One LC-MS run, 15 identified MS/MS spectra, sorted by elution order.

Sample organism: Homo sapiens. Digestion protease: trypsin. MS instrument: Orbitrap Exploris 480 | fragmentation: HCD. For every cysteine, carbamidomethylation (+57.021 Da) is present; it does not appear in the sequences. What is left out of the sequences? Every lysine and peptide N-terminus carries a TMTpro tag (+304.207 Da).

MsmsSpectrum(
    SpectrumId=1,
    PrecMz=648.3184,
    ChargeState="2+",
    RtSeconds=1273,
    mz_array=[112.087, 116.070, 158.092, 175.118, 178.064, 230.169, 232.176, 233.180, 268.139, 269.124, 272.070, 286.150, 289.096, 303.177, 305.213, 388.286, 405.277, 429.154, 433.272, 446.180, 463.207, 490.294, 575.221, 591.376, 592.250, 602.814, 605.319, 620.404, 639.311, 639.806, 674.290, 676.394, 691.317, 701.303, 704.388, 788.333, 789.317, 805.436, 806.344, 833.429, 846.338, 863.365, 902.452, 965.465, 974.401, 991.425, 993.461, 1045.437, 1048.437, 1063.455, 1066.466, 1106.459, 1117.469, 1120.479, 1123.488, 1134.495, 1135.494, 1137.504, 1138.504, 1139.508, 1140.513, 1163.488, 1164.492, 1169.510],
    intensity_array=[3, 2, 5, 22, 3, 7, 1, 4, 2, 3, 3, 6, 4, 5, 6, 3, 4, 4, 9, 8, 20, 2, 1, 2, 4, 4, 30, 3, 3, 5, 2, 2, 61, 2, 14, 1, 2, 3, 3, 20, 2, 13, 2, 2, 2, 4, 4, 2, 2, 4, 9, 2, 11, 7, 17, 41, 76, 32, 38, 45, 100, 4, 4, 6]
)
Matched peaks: 175.12: y1 +R, 303.18: y2 +Q, 463.21: y3 +C, 592.25: y4 +E, 691.32: y5 +V, 806.34: y6 +D, 863.37: y7 +G, 433.27: b1 +Q, 490.29: b2 +G, 605.32: b3 +D, 704.39: b4 +V, 833.43: b5 +E, 993.46: b6 +C, 158.09: y1-NH3, 286.15: y2-NH3, 446.18: y3-NH3, 575.22: y4-NH3, 674.29: y5-NH3, 788.33: y6-H2O, 789.32: y6-NH3, 846.34: y7-NH3, 405.28: a1, 676.39: a4, 805.44: a5, 965.47: a6, 639.31: parent-H2O^2, 639.81: parent-NH3^2, 112.09: Imm-R-NH3, 305.21: cleaved tag
Candidates, best first:
#1 QGDVECQR - firm, 99%
From protein: Complement component C6 (C6, P13671)
Precursor neutral mass: 1294.622 Da

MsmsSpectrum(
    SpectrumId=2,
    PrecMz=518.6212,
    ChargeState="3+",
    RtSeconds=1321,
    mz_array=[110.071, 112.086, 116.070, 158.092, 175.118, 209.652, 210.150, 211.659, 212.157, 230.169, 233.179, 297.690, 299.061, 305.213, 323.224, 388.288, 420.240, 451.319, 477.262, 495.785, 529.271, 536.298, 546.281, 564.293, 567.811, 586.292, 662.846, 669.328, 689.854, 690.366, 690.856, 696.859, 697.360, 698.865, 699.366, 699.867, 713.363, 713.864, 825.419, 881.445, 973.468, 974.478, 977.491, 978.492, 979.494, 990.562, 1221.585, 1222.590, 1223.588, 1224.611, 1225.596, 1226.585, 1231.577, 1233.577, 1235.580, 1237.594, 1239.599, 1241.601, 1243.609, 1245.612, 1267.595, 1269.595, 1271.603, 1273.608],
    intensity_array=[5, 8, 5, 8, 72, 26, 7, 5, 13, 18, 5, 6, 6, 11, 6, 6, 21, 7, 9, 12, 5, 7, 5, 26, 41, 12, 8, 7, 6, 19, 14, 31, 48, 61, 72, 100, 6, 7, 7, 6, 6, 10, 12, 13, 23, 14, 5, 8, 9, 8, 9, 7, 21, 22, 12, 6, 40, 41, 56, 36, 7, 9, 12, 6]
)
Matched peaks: 175.12: y1 +R, 990.56: y7, 495.79: y7^2, 567.81: y9^2 +GS, 420.24: b1 +D, 477.26: b2 +G, 564.29: b3 +S, 690.37: b9^2, 158.09: y1-NH3, 546.28: b3-H2O, 536.30: a3, 112.09: Imm-R-NH3, 305.21: cleaved tag
Candidates, best first:
#1 DGSPGGKGDR - good, 90%
From protein: Collagen alpha-1(III) chain (COL3A1, P02461)
Precursor neutral mass: 1552.842 Da

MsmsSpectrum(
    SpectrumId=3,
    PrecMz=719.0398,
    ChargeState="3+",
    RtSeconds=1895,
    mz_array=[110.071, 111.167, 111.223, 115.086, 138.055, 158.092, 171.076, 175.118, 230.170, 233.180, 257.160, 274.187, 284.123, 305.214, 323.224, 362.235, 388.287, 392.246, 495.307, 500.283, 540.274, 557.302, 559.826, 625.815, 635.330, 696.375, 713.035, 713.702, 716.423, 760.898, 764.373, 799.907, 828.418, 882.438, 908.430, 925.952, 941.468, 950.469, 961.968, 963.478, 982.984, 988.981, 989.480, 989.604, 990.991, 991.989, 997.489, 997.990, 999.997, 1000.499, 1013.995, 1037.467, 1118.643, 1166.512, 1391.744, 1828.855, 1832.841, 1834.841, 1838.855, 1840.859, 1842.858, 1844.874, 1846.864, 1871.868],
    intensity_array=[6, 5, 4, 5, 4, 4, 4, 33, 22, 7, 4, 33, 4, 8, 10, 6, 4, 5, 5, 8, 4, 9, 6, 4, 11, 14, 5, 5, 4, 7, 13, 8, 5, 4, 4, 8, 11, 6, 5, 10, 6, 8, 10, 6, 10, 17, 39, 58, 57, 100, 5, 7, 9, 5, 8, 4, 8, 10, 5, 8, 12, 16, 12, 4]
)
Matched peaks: 175.12: y1 +R, 274.19: y2 +V, 500.28: y4 +PE, 557.30: y5 +G, 989.60: y6 +K, 495.31: y6^2, 1118.64: y7 +E, 559.83: y7^2, 1391.74: y10 +GSE, 696.38: y10^2, 760.90: y11^2 +E, 882.44: y13^2 +NE, 392.25: b1 +S, 635.33: b3 +NE, 764.37: b4 +E, 908.43: b6 +GS, 1037.47: b7 +E, 1166.51: b8 +E, 799.91: b9^2 +K, 828.42: b10^2 +G, 941.47: b12^2 +PE, 990.99: b13^2 +V, 158.09: y1-NH3, 257.16: y2-NH3, 540.27: y5-NH3, 713.04: parent-H2O^3, 284.12: GPE internal, 716.42: EKGP internal, 305.21: cleaved tag
Candidates, best first:
#1 SNEEGSEEKGPEVR - firm, 99%
From protein: 14-3-3 protein sigma (SFN, P31947)
Precursor neutral mass: 2154.098 Da

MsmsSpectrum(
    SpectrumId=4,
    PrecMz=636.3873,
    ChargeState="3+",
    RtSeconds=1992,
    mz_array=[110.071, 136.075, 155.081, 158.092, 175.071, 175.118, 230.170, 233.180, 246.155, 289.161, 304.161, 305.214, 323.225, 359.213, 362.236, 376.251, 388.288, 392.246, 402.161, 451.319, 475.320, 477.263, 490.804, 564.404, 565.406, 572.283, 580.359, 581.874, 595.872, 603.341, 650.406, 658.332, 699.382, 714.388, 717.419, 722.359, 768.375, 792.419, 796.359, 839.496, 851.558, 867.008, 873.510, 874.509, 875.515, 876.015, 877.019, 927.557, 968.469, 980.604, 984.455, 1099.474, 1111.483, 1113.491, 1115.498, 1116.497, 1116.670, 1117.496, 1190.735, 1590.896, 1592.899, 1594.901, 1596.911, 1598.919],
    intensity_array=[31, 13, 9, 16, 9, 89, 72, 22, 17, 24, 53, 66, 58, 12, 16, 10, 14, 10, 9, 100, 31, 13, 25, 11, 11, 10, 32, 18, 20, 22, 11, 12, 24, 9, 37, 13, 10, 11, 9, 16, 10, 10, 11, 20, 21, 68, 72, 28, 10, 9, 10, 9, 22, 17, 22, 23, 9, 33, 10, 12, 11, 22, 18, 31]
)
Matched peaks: 451.32: y1 +K, 580.36: y2 +E, 717.42: y3 +H, 359.21: y3^2, 927.56: y5 +PL, 851.56: b2 +KN, 980.60: b3 +E, 490.80: b3^2, 1190.74: b5 +PL, 595.87: b5^2, 110.07: Imm-H, 305.21: cleaved tag
Candidates, best first:
#1 KNEPLHEK - firm, 98%
From protein: Leiomodin-1 (LMOD1, P29536)
Precursor neutral mass: 1906.140 Da

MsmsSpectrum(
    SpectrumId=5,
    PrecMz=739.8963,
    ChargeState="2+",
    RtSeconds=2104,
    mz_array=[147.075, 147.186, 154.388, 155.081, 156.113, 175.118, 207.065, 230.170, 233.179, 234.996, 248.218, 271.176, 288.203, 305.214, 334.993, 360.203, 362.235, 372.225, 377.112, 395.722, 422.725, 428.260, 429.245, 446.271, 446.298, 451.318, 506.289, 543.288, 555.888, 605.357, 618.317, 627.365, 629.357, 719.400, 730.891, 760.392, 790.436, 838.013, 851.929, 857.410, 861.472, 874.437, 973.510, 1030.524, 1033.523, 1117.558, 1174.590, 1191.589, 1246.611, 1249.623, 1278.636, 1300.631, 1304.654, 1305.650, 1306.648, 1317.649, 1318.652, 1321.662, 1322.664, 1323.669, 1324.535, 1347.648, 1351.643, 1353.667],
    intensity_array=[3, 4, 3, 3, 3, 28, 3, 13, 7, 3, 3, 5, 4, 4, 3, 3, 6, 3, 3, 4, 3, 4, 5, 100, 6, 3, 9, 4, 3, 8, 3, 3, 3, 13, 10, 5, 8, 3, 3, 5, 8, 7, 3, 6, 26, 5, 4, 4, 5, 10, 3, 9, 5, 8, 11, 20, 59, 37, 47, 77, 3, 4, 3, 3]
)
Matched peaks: 175.12: y1 +R, 288.20: y2 +I, 446.27: y4 +GT, 618.32: y6 +GD, 760.39: y8 +AA, 874.44: y9 +N, 973.51: y10 +V, 1030.52: y11 +G, 1117.56: y12 +S, 362.24: b1 +G, 506.29: b3 +SG, 605.36: b4 +V, 719.40: b5 +N, 790.44: b6 +A, 861.47: b7 +A, 1033.52: b9 +GD, 1191.59: b11 +GT, 271.18: y2-NH3, 372.23: y3-NH3, 428.26: y4-H2O, 429.25: y4-NH3, 543.29: y5-H2O, 857.41: y9-NH3, 730.89: parent-H2O^2, 305.21: cleaved tag
Candidates, best first:
#1 GSGVNAAGDGTIR - firm, 99%
From protein: Protein-glutamine gamma-glutamyltransferase K (TGM1, P22735)
Precursor neutral mass: 1477.778 Da

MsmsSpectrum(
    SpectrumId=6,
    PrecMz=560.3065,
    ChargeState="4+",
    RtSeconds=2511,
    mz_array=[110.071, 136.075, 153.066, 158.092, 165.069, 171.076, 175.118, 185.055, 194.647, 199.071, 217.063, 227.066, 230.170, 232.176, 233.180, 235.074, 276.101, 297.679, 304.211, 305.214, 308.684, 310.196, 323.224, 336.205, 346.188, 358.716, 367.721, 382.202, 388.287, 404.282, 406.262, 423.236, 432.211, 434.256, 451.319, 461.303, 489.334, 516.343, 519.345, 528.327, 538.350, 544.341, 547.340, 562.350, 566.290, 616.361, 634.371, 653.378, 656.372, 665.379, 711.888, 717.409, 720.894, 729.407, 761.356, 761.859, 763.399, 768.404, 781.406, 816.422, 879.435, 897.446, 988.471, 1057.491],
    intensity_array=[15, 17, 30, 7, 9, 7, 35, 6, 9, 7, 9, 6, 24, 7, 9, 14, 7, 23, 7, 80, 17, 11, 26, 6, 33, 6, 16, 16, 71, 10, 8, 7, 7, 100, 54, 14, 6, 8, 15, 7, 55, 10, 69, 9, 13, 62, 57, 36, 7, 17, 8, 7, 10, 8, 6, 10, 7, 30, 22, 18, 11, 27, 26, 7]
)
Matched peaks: 451.32: y1 +K, 538.35: y2 +S, 653.38: y3 +D, 768.40: y4 +D, 897.45: y5 +E, 665.38: y6^2 +K, 729.41: y7^2 +Q, 434.26: b1 +E, 547.34: b2 +I, 634.37: b3 +S, 781.41: b4 +M[+15.9949], 879.44: y5-H2O, 656.37: y6-H2O^2, 720.89: y7-NH3^2, 616.36: b3-H2O, 717.41: b4-CH4SO, 763.40: b4-H2O, 406.26: a1, 519.35: a2, 217.06: SM[+15.9949]-H2O internal, 235.07: SM[+15.9949] internal, 276.10: M[+15.9949]Q internal, 544.34: KE-H2O internal, 562.35: KE internal, 305.21: cleaved tag
Candidates, best first:
#1 EISM[+15.9949]QKEDDSK - firm, 99%
From protein: Desmoplakin (DSP, P15924)
Precursor neutral mass: 2237.197 Da

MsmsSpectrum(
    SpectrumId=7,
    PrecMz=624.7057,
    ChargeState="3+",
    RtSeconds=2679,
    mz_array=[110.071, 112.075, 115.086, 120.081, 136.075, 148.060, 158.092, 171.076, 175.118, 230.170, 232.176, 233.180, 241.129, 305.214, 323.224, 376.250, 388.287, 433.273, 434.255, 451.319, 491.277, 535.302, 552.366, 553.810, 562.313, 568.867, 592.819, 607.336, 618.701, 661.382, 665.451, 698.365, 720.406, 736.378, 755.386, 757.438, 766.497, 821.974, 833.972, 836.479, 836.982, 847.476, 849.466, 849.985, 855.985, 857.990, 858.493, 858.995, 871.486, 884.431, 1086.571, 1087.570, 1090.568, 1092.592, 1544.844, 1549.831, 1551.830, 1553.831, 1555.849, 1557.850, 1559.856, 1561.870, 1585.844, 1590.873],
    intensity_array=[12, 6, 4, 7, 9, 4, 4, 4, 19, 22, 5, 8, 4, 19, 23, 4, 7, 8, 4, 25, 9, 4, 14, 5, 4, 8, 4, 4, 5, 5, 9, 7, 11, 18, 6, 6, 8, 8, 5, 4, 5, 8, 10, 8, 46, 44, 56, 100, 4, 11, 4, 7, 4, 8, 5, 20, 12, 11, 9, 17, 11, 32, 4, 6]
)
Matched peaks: 451.32: y1 +K, 552.37: y2 +T, 665.45: y3 +I, 766.50: y4 +T, 568.87: y7^2 +ITR, 433.27: b1 +Q, 607.34: b3 +SS, 736.38: b4 +E, 849.47: b5 +I, 553.81: b7^2 +TR, 618.70: parent-H2O^3, 305.21: cleaved tag
Candidates, best first:
#1 QSSEITRTITK - good, 90%
From protein: Alpha-2-macroglobulin (A2M, P01023)
Precursor neutral mass: 1871.095 Da

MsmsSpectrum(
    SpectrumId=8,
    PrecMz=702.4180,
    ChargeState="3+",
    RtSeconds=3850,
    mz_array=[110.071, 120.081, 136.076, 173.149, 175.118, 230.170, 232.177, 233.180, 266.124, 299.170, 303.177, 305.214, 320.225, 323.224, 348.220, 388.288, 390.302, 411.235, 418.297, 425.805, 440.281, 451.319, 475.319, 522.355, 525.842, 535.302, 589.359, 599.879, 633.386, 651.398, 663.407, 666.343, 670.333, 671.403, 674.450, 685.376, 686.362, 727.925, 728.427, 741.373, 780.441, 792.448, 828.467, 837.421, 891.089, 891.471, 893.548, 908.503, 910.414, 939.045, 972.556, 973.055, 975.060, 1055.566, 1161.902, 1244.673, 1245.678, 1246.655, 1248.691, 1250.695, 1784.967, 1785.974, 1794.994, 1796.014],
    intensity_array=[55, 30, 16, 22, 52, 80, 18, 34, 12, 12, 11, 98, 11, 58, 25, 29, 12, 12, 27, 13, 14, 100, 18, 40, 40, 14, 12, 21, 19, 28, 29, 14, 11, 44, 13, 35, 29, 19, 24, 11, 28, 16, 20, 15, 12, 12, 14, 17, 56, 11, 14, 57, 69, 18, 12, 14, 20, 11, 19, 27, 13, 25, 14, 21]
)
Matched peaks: 451.32: y1 +K, 522.36: y2 +A, 651.40: y3 +E, 780.44: y4 +E, 908.50: y5 +Q, 1055.57: y6 +F, 418.30: b1 +L, 425.81: b2^2 +K, 525.84: b4^2 +AE, 663.41: b6^2 +FQ, 727.93: b7^2 +E, 792.45: b8^2 +E, 633.39: y3-H2O, 891.47: y5-NH3, 390.30: a1, 120.08: Imm-F, 305.21: cleaved tag, 728.43: b7^2 M+1
Candidates, best first:
#1 LKAEFQEEAK - firm, 99%
From protein: Desmoplakin (DSP, P15924)
Precursor neutral mass: 2104.232 Da

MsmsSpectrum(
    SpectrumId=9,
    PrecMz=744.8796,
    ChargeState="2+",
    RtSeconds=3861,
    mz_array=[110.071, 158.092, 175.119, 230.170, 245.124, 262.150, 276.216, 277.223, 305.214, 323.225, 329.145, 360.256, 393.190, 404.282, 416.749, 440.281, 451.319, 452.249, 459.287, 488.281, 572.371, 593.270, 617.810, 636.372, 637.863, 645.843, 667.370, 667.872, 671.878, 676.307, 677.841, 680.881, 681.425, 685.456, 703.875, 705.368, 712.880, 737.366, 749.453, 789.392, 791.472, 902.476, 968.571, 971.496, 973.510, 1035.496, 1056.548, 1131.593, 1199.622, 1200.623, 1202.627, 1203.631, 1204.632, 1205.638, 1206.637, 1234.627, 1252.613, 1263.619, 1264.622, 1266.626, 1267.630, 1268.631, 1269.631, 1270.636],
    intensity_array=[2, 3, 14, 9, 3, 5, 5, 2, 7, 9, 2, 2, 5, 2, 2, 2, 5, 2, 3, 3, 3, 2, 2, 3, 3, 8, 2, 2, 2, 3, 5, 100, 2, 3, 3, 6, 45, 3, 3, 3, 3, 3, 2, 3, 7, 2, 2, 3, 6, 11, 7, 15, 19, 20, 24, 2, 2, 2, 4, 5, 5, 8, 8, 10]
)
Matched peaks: 175.12: y1 +R, 262.15: y2 +S, 393.19: y3 +M, 593.27: y5 +AE, 452.25: b1 +M[+15.9949], 636.37: b3 +AL, 749.45: b4 +L, 158.09: y1-NH3, 245.12: y2-NH3, 676.31: y6-CH4SO, 789.39: y7-CH4SO, 902.48: y8-CH4SO, 973.51: y9-CH4SO, 459.29: b2-CH4SO, 572.37: b3-CH4SO, 685.46: b4-CH4SO, 712.88: parent-CH4SO^2, 305.21: cleaved tag
Candidates, best first:
#1 M[+15.9949]ALLM[+15.9949]AEMSR - good, 90%
From protein: Vinculin (VCL, P18206)
Precursor neutral mass: 1487.745 Da

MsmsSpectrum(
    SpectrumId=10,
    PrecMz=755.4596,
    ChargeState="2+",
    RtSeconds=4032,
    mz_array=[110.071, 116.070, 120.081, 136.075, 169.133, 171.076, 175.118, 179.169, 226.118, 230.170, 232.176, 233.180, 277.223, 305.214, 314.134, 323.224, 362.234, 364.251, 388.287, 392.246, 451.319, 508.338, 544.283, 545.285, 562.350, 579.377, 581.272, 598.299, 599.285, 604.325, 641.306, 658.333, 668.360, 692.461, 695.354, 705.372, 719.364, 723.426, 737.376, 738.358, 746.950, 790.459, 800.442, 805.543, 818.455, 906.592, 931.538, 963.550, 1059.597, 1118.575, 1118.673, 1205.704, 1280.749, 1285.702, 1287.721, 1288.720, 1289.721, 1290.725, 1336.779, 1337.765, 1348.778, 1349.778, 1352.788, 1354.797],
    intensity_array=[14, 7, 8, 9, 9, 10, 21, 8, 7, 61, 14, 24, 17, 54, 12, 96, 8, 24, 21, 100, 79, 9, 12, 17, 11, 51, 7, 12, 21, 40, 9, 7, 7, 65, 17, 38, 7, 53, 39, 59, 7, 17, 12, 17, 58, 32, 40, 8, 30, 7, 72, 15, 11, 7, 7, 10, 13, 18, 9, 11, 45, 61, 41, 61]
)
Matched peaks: 451.32: y1 +K, 579.38: y2 +Q, 692.46: y3 +L, 805.54: y4 +I, 906.59: y5 +T, 1118.67: y7 +PD, 392.25: b1 +S, 604.33: b3 +PD, 705.37: b4 +T, 818.46: b5 +I, 931.54: b6 +L, 1059.60: b7 +Q, 562.35: y2-NH3, 800.44: b5-H2O, 364.25: a1, 790.46: a5, 746.95: parent-NH3^2, 314.13: PDT internal, 668.36: PDTILQ internal, 305.21: cleaved tag
Candidates, best first:
#1 SPDTILQK - firm, 99%
From protein: Eukaryotic translation initiation factor 2 subunit 2 (EIF2S2, P20042)
Precursor neutral mass: 1508.905 Da

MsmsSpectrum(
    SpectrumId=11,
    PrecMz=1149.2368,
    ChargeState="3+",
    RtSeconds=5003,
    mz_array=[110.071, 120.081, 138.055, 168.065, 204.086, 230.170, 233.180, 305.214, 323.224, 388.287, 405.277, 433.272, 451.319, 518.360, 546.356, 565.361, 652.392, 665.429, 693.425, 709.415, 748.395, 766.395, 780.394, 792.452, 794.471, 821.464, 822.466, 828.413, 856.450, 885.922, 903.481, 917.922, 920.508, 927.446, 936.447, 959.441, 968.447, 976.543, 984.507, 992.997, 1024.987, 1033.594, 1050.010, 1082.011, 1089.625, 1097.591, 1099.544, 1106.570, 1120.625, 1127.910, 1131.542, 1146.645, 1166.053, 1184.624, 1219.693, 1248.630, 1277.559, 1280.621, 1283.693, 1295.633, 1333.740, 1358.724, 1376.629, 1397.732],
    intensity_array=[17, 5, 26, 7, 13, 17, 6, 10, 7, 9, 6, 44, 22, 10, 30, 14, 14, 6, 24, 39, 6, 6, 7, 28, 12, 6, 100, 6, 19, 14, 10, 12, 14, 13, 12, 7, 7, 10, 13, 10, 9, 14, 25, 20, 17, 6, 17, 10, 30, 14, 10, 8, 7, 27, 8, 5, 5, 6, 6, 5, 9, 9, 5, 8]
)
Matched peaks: 451.32: y1 +K, 565.36: y2 +N, 652.39: y3 +S, 709.42: y4 +G, 856.45: y5 +M[+15.9949], 984.51: y6 +Q, 1097.59: y7 +L, 1184.62: y8 +S, 1283.69: y9 +V, 1397.73: y10 +N, 433.27: b1 +Q, 546.36: b2 +I, 693.43: b3 +F, 822.47: b4 +E, 976.54: b6 +PG, 1089.63: b7 +L, 1146.65: b8 +G, 780.39: b11^2 +M[+15.9949]EH, 917.92: b13^2 +CD, 968.45: b14^2 +T, 1024.99: b15^2 +L, 1082.01: b16^2 +N, 1131.54: b17^2 +V, 1295.63: b20^2 +SLQ, 792.45: y5-CH4SO, 920.51: y6-CH4SO, 1033.59: y7-CH4SO, 1120.63: y8-CH4SO, 1219.69: y9-CH4SO, 1333.74: y10-CH4SO, 1358.72: b10-CH4SO, 959.44: b14-H2O^2, 1166.05: b18-H2O^2, 405.28: a1, 518.36: a2, 665.43: a3, 794.47: a4, 1127.91: parent-CH4SO^3, 110.07: Imm-H, 120.08: Imm-F, 305.21: cleaved tag
Candidates, best first:
#1 QIFEPGLGM[+15.9949]EHCDTLNVSLQM[+15.9949]GSNK - firm, 99%
From protein: Calponin-1 (CNN1, P51911)
Precursor neutral mass: 3444.689 Da

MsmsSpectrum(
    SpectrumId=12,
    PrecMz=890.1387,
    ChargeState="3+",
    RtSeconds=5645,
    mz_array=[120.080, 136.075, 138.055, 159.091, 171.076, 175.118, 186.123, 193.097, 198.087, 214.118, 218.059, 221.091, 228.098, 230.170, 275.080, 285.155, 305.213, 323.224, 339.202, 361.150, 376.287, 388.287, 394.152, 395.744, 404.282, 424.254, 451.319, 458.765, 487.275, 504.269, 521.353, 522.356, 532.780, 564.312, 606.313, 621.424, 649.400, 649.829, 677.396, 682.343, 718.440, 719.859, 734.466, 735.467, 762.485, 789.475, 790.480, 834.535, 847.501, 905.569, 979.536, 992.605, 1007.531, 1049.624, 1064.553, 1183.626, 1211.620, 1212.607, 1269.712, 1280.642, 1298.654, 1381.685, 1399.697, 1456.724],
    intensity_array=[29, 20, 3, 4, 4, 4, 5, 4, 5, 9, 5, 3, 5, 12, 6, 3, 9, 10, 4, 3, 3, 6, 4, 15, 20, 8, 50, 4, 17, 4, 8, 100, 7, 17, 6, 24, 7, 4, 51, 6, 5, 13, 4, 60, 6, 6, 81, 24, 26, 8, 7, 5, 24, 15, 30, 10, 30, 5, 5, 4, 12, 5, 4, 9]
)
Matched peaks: 451.32: y1 +K, 522.36: y2 +A, 621.42: y3 +V, 735.47: y4 +N, 834.54: y5 +V, 905.57: y6 +A, 992.61: y7 +S, 1049.62: y8 +G, 1269.71: y10 +GY, 404.28: b1 +V, 564.31: b2 +C, 677.40: b3 +L, 790.48: b4 +I, 847.50: b5 +G, 1007.53: b6 +C, 1064.55: b7 +G, 1211.62: b8 +F, 1298.65: b9 +S, 1399.70: b10 +T, 1456.72: b11 +G, 718.44: y4-NH3, 1280.64: b9-H2O, 1381.69: b10-H2O, 376.29: a1, 649.40: a3, 762.49: a4, 979.54: a6, 1183.63: a8, 186.12: VN-CO internal, 193.10: GY-CO internal, 214.12: VN internal, 218.06: GC internal, 221.09: GY internal, 275.08: GCG internal, 285.16: AVN internal, 120.08: Imm-F, 136.08: Imm-Y, 305.21: cleaved tag
Candidates, best first:
#1 VCLIGCGFSTGYGSAVNVAK - firm, 99%
Precursor neutral mass: 2667.394 Da

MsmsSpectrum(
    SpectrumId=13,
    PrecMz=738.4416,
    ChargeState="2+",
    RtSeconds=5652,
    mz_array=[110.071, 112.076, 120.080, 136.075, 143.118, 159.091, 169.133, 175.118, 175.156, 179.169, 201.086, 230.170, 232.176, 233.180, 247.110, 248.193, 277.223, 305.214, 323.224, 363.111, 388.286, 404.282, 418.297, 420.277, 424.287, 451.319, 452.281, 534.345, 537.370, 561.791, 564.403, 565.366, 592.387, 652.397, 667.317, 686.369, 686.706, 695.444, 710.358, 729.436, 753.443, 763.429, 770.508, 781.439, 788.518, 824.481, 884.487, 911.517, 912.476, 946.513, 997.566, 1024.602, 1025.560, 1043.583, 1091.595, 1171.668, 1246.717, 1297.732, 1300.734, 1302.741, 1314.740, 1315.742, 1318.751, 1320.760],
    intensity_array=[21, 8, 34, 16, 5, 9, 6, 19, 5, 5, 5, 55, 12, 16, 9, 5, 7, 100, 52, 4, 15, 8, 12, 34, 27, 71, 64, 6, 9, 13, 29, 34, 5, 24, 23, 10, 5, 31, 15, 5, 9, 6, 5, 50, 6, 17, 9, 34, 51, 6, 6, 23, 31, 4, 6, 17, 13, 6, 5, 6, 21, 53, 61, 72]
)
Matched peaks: 451.32: y1 +K, 564.40: y2 +L, 695.44: y3 +M, 824.48: y4 +E, 911.52: y5 +S, 1024.60: y6 +L, 452.28: b1 +F, 565.37: b2 +L, 652.40: b3 +S, 781.44: b4 +E, 912.48: b5 +M, 1025.56: b6 +L, 763.43: b4-H2O, 424.29: a1, 537.37: a2, 753.44: a4, 884.49: a5, 997.57: a6, 729.44: parent-H2O^2, 120.08: Imm-F, 305.21: cleaved tag
Candidates, best first:
#1 FLSEMLK - firm, 99%
From protein: Desmoplakin (DSP, P15924)
Precursor neutral mass: 1474.869 Da

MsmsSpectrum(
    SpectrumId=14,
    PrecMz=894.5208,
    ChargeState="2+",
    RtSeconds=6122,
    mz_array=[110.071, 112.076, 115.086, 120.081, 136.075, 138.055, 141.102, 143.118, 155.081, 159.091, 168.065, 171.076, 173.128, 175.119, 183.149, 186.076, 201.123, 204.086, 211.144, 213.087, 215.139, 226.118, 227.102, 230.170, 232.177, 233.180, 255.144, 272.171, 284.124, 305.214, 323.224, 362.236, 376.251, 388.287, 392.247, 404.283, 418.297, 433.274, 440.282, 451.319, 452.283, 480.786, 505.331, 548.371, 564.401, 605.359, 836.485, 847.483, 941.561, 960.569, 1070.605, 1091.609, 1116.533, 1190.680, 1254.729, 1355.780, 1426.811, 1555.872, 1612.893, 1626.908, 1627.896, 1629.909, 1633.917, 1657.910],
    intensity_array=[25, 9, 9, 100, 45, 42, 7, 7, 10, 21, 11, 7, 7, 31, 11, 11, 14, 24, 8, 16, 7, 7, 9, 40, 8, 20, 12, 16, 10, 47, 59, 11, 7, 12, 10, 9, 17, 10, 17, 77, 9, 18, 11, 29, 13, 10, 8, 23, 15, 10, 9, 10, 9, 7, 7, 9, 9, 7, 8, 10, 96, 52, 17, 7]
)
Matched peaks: 175.12: y1 +R, 272.17: y2 +P, 941.56: y8, 1070.61: y9 +E, 1254.73: y11 +AL, 1355.78: y12 +T, 1426.81: y13 +A, 362.24: b1 +G, 433.27: b2 +A, 605.36: b4 +TA, 847.48: b6 +LE, 960.57: b7 +L, 1091.61: b8 +M, 1190.68: b9 +V, 255.14: y2-NH3, 305.21: cleaved tag
Candidates, best first:
#1 GATALELMVLNVPR - firm, 99%
From protein: Coagulation factor VII (F7, P08709)
Precursor neutral mass: 1787.027 Da

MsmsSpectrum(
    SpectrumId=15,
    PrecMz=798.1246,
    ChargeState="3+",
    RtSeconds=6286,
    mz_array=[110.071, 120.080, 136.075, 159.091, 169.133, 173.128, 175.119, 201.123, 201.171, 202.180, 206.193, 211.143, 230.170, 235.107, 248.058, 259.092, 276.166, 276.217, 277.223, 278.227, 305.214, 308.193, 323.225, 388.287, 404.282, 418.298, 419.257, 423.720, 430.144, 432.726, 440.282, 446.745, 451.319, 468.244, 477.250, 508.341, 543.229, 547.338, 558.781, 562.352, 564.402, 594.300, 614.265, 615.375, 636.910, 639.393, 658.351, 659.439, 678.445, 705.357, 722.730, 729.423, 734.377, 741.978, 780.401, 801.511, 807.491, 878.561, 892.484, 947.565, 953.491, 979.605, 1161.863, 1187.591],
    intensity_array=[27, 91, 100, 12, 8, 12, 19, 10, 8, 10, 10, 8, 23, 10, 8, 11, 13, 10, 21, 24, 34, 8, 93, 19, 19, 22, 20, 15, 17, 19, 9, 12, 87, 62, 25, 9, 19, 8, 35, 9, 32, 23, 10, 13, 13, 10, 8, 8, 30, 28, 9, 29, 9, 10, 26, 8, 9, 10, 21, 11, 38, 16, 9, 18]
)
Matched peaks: 451.32: y1 +K, 564.40: y2 +L, 678.45: y3 +N, 878.56: y5 +SL, 979.61: y6 +T, 953.49: b6, 1187.59: b8 +YA, 136.08: Imm-Y, 305.21: cleaved tag
Candidates, best first:
#1 M[+15.9949]VETTAYALLTSLNLK - good, 90%
From protein: Complement C5 (C5, P01031)
Precursor neutral mass: 2391.352 Da